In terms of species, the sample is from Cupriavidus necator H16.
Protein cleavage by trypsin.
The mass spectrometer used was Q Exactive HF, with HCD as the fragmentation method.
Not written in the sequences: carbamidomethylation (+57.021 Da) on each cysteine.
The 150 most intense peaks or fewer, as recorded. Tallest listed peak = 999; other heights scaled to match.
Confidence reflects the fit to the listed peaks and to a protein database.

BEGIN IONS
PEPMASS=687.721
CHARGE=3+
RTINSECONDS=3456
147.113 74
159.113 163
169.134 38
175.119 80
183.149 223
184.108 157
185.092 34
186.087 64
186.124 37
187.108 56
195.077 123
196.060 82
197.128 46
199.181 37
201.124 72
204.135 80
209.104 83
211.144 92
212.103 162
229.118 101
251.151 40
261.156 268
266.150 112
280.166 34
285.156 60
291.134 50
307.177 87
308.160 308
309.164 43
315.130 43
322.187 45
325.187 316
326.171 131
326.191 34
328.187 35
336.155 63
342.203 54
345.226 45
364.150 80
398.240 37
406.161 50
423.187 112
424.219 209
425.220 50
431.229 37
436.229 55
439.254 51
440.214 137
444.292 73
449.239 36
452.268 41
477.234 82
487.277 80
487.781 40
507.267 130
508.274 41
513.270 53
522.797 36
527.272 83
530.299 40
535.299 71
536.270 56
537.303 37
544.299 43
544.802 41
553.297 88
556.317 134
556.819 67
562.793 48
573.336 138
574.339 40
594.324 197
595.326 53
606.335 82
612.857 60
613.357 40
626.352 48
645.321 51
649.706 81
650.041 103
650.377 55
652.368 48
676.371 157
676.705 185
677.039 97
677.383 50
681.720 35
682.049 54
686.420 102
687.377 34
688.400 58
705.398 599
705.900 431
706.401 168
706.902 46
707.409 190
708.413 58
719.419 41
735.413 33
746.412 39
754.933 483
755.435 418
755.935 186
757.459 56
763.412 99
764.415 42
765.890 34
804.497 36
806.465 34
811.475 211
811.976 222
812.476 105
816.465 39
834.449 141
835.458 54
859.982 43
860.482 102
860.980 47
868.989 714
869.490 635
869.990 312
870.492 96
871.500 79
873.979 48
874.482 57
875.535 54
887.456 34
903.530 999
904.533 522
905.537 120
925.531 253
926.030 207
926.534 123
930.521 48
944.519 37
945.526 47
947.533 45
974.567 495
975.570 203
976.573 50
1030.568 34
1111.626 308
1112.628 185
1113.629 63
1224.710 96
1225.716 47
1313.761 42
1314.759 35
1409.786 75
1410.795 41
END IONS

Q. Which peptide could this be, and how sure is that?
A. NPIDLVGQLHAPVLGLYGGK, 0.99

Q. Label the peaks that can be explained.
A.
147.113 y1
204.135 y2
261.156 y3
424.219 y4
537.303 y5
594.324 y6
707.409 y7
903.530 y9
452.268 y9^2
974.567 y10
1111.626 y11
556.317 y11^2
1224.710 y12
612.857 y12^2
1409.786 y14
705.398 y14^2
754.933 y15^2
811.475 y16^2
868.989 y17^2
925.531 y18^2
649.706 y19^3
212.103 b2
325.187 b3
440.214 b4
553.297 b5
652.368 b6
544.299 b10^2
186.124 y2-H2O
187.108 y2-NH3
859.982 y17-H2O^2
860.482 y17-NH3^2
195.077 b2-NH3
307.177 b3-H2O
308.160 b3-NH3
423.187 b4-NH3
536.270 b5-NH3
535.299 b10-H2O^2
184.108 a2
681.720 p-H2O^3
682.049 p-NH3^3
169.134 internal-PV-CO
183.149 internal-PI-CO
186.087 internal-GQ
197.128 internal-PV
201.124 internal-ID-CO
209.104 internal-HA
211.144 internal-PI
229.118 internal-ID
251.151 internal-LH
285.156 internal-VGQ
322.187 internal-LHA
326.171 internal-PID
328.187 internal-DLV
342.203 internal-IDL
398.240 internal-LVGQ
436.229 internal-GQLH
439.254 internal-PIDL
309.164 b3-NH3 iso1
326.191 b3 iso1
425.220 y4 iso1
544.802 b10^2 iso1
556.819 y11^2 iso1
595.326 y6 iso1
613.357 y12^2 iso1
650.041 y19^3 iso1
650.377 y19^3 iso2
705.900 y14^2 iso1
706.401 y14^2 iso2
706.902 y14^2 iso3
708.413 y7 iso1
755.435 y15^2 iso1
755.935 y15^2 iso2
811.976 y16^2 iso1
812.476 y16^2 iso2
860.980 y17-NH3^2 iso1
869.490 y17^2 iso1
869.990 y17^2 iso2
870.492 y17^2 iso3
904.533 y9 iso1
905.537 y9 iso2
926.030 y18^2 iso1
926.534 y18^2 iso2
975.570 y10 iso1
976.573 y10 iso2
1112.628 y11 iso1
1113.629 y11 iso2
1225.716 y12 iso1
1410.795 y14 iso1
Probably mixed in: SVAEDYLGGHGEITEGMMNAIEVGIR [z=4] - y1 175.119, y3 345.226, y4 444.292, y5 573.336, y6 686.420, y7 757.459, y8 871.500